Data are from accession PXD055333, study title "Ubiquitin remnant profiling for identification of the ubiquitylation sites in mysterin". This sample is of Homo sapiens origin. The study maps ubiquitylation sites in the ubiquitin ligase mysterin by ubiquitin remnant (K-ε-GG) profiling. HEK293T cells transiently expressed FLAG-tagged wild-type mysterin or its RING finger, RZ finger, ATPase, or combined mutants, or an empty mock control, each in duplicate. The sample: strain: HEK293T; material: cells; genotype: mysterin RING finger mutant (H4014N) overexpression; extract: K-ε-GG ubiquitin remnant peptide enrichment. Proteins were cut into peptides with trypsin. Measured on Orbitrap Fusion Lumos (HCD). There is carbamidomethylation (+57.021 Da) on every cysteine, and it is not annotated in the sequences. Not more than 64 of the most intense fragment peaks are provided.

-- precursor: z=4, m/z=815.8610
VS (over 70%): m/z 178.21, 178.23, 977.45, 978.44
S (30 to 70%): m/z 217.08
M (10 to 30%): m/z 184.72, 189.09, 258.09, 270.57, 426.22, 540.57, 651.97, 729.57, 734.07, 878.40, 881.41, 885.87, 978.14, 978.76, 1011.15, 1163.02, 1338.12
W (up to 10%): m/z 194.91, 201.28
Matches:
1. SEIPCYWENQPTGCQK[GG]LNCAFHHNR (prob. 60%)
2. something else (prob. 40%)
Precursor neutral mass: 3259.415 Da
Ion assignments: 977.45 is y(15)^2, 217.08 is b(2), 1163.02 is y(18)^2, 878.40 is y(13)^2, 189.09 is a(2), 426.22 is y(3), 651.97 is y(15)^3